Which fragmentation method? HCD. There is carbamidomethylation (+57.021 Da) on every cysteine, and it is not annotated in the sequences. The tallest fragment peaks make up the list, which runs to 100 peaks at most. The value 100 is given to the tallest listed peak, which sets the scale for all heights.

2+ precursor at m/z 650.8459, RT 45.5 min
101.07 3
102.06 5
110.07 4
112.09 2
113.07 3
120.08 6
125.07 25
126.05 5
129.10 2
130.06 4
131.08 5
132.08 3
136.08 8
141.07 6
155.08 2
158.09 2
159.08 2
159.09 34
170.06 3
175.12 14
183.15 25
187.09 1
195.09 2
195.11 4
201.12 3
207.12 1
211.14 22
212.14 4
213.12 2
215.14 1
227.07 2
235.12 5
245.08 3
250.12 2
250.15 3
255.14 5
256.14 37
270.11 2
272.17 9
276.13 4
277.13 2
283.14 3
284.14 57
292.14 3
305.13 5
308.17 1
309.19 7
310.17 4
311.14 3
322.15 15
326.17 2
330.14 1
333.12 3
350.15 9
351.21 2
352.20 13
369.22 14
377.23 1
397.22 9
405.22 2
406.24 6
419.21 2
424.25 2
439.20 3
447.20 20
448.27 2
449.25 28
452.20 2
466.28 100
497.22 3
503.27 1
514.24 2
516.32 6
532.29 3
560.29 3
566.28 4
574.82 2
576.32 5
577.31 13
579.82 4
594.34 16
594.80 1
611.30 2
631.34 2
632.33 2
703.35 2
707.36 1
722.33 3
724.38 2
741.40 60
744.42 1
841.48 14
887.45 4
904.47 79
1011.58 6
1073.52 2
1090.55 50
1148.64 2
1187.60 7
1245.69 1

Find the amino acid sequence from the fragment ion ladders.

Converting the precursor at m/z 650.8459 (2+) to neutral mass gives 1299.677 Da.

y series read C-terminus first; origin at water plus a proton (19.018):
y1 175.12: +156.10 = R
y2 272.17: +97.05 = P
y3 369.22: +97.05 = P
y4 466.28: +97.06 = P
y6 741.40: +275.12 = a gap that may be F + Q, or K + M(+15.99) (this step gives no order)
y7 904.47: +163.07 = Y
y8 1090.55: +186.08 = W
y9 1187.60: +97.05 = P
How far from the last y ion to MH+? 113.08 = L/I

b series, N-terminal end first, starting from the mass of a proton (1.007):
b2 211.14: +210.13 = a gap that may be L/I + P (this step gives no order)
b3 397.22: +186.08 = W
b4 560.29: +163.07 = Y

These singly charged ions give only part of the sequence: LPWY<gap 275.12>PPPR. L = Leu or Ile.

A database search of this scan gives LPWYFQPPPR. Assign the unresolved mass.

275.12 = FQ (calculated 275.127)
The peptide's calculated mass is 1299.676 Da.

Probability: 0.99
Peak labels:
immonium Q	101.07
immonium R-NH3	112.09
immonium F	120.08
immonium Y	136.08
y1-NH3	158.09
immonium W	159.09
y1	175.12
a2	183.15
int(PP)	195.11
b2	211.14
y2-NH3	255.14
int(PW-CO)	256.14
y2	272.17
int(FQ)	276.13
int(YF-CO)	283.14
int(PW)	284.14
int(YF)	311.14
int(WY-CO)	322.15
int(WY)	350.15
y3-H2O	351.21
y3-NH3	352.20
y3	369.22
b3	397.22
int(YFQ)	439.20
int(PWY)	447.20
y4-H2O	448.27
y4-NH3	449.25
y4	466.28
int(WYF)	497.22
a4	532.29
b4	560.29
y5-NH3	577.31
int(PWYFQ)	722.33
y6-NH3	724.38
y6	741.40
y7	904.47
y8-NH3	1073.52
y8	1090.55
y9	1187.60
Looks chimeric with: GTEDITSPHGIPLDLLDR, charge 3, m/z 650.34; its peaks: b2 159.08, y4 516.32, y5 631.34, y6 744.42, y7 841.48, y9 1011.58, y10 1148.64, y11 1245.69